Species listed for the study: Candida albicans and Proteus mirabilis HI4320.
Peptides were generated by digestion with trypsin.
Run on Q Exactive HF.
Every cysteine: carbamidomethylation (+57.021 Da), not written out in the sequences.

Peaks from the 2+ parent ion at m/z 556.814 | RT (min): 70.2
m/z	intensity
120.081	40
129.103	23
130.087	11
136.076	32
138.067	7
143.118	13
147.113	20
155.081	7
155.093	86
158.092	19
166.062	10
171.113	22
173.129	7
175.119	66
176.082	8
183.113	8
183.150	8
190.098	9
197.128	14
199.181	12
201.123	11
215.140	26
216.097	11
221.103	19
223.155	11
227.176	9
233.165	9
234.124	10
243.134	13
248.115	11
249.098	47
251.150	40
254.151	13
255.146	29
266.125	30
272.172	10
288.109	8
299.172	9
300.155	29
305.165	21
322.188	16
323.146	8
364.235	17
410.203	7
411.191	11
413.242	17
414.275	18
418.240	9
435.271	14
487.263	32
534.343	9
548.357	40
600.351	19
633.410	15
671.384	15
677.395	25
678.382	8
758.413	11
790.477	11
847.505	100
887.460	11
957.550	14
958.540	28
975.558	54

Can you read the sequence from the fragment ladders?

The precursor has m/z 556.814 and charge 2+, which gives a neutral mass of 1111.613 Da.

y-ion ladder, read starting at the C-terminus, from H2O plus a proton (19.018):
y1 175.119: +156.101 = R
y2 322.188: +147.069 = F
y3 435.271: +113.083 = L/I
y4 548.357: +113.086 = L/I
y5 677.395: +129.038 = E
y6 790.477: +113.082 = L/I
y7 847.505: +57.028 = G
y8 975.558: +128.053 = Q
Whole peptide (MH+) minus the last y ion: 137.06 = H

b ladder, starting at 1.007 for a proton, read from the N-terminus:
b2 266.125: +265.118 = a gap consistent with H + Q
b3 323.146: +57.021 = G

HQGIELLFR, calculated mass 1111.614 Da, is the peptide that was matched. Note that the steps do not separate L from I.

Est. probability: 99%
Peak identities: 120.081 [immonium F], 143.118 [internal GI-CO], 158.092 [y1-NH3], 171.113 [internal GI], 175.119 [y1], 199.181 [internal LL-CO], 215.140 [internal IE-CO], 227.176 [internal LL], 243.134 [internal IE], 248.115 [b2-H2O], 249.098 [b2-NH3], 266.125 [b2], 299.172 [internal QGI], 300.155 [internal GIE], 305.165 [y2-NH3], 322.188 [y2], 323.146 [b3], 413.242 [internal GIEL], 418.240 [y3-NH3], 435.271 [y3], 548.357 [y4], 677.395 [y5], 790.477 [y6], 847.505 [y7], 957.550 [y8-H2O], 958.540 [y8-NH3], 975.558 [y8]
Likely interfering peptide: LHILGVM(ox)ESAISQPR, 3+, precursor 556.30. Ions: 251.150 [b2], 272.172 [y2], 364.235 [b3], 487.263 [y4], 534.343 [b5], 600.351 [y5], 633.410 [b6], 671.384 [y6], 758.413 [y7], 887.460 [y8]